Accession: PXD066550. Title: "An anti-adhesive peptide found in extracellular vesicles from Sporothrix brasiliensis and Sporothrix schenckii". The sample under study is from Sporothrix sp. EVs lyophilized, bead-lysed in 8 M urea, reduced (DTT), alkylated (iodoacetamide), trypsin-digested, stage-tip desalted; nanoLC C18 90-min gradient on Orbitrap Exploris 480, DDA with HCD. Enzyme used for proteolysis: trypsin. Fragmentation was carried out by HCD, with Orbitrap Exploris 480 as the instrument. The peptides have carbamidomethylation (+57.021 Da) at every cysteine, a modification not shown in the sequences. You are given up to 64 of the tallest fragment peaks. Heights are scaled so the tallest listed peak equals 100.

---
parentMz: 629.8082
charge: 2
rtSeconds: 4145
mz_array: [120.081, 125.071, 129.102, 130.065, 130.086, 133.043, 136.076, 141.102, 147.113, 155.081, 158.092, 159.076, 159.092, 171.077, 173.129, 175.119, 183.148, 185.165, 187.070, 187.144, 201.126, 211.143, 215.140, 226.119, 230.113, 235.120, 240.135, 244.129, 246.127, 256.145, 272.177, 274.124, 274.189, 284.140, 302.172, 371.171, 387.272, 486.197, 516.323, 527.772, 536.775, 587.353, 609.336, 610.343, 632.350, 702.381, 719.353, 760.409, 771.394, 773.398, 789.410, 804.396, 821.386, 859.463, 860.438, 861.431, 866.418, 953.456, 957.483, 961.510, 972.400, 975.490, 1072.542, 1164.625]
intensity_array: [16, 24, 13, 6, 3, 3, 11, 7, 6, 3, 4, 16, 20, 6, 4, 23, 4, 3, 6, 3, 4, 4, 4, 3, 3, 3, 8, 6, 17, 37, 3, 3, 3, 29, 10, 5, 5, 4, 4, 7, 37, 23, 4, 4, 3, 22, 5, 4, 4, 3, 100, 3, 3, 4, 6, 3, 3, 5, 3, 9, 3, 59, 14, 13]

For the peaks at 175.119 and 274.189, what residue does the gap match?
That is a gap of 99.070, so it matches valine (V) (residue mass 99.068).

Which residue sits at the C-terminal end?
That is arginine (R).

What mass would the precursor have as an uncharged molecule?
It comes to 1257.602 Da, via (m/z − 1.00728) × 2.

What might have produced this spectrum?
* DAPWSDAELVR, probability 0.99

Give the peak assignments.
175.119 -> y1, 274.189 -> y2, 387.272 -> y3, 587.353 -> y5, 702.381 -> y6, 789.410 -> y7, 975.490 -> y8, 1072.542 -> y9, 536.775 -> y9++, 187.070 -> b2, 158.092 -> y1-NH3, 771.394 -> y7-H2O, 957.483 -> y8-H2O, 527.772 -> y9-H2O++, 159.076 -> a2, 256.145 -> int. PW-CO, 284.140 -> int. PW, 371.171 -> int. PWS, 486.197 -> int. PWSD, 159.092 -> immonium W

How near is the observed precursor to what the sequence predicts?
Theoretical m/z = 629.8068, thus error = +2.3 ppm.

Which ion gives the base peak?
The ion y7 gives the peak at m/z 789.410; it corresponds to the last 7 residues (SDAELVR), charge 1+.